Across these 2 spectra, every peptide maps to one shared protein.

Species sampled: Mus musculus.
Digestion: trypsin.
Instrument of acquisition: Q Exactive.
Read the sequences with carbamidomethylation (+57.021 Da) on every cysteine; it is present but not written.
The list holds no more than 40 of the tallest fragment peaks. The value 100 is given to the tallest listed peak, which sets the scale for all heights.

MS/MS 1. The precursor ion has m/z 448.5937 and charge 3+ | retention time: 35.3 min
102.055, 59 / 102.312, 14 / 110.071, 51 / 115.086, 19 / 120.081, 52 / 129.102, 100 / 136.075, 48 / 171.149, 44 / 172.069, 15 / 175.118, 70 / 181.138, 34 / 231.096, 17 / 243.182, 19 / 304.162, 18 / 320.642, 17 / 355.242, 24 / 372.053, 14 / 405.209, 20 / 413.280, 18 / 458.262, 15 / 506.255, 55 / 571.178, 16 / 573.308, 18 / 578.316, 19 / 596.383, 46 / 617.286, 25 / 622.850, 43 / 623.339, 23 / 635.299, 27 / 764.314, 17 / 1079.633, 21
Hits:
- VVRLQLETTER: firm, 99%
Identified fragments: {"immonium E": 102.055, "a2": 171.149, "y1": 175.118, "y2": 304.162, "b3": 355.242, "y3": 405.209, "y4": 506.255, "y9²⁺": 573.308, "b5": 596.383, "y5-H2O": 617.286, "y10²⁺": 622.850, "y5": 635.299}

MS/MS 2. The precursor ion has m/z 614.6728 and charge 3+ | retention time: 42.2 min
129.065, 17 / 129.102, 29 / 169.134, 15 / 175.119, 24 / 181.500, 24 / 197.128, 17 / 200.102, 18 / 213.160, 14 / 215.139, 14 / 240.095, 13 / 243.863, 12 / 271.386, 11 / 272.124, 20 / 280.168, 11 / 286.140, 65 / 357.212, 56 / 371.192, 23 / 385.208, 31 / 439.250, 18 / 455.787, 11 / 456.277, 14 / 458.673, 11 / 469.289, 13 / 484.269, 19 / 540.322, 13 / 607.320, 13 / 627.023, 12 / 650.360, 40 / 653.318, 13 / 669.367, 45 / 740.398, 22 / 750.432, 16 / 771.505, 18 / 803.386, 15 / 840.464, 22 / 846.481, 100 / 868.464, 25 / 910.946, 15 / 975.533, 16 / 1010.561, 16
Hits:
- LRAQAEAQQPVFNTLR: firm, 99%
Identified fragments: {"y1": 175.119, "internal AEA": 272.124, "b4": 469.289, "b5": 540.322, "y5": 650.360, "b6": 669.367, "b7": 740.398, "a8": 840.464, "y7": 846.481, "b8": 868.464}

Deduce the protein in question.
Plectin (Plec, Q9QXS1).